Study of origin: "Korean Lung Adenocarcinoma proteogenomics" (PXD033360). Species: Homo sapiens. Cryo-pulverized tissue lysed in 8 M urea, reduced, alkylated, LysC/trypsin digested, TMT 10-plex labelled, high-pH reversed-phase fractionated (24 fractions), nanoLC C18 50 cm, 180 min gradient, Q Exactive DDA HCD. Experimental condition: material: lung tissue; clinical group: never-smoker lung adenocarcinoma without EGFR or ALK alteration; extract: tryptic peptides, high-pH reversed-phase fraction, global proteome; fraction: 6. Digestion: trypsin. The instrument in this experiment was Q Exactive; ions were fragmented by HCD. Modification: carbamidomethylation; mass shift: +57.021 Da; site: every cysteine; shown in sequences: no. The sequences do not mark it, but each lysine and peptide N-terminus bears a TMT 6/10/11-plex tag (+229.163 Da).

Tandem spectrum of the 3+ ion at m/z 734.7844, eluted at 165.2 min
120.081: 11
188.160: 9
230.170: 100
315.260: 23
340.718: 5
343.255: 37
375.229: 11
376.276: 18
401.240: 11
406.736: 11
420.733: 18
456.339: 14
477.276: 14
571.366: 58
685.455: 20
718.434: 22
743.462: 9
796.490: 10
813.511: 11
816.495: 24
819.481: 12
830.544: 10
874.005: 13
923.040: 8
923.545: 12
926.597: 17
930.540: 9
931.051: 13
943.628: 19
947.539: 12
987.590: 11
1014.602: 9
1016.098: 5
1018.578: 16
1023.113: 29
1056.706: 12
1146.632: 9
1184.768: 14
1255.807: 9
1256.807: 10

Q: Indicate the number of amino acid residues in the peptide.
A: It has 15 residues.

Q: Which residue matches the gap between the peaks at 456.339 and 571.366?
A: With a residue mass of 115.027, aspartate (D) matches the gap of 115.027.

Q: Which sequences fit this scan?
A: LLDFTQAQILQGLRK
Probability: 99%

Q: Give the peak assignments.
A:
120.08,imm(F)
230.17,whole tag
315.26,a1
343.26,b1
376.28,y1
456.34,b2
571.37,b3
685.46,y4-NH3
718.43,b4
813.51,y5-NH3
816.50,y12 2+
819.48,b5
830.54,y5
874.01,y13 2+
926.60,y6-NH3
943.63,y6
947.54,b6
1018.58,b7
1056.71,y7
1146.63,b8
1184.77,y8
1255.81,y9
1256.81,y9 iso1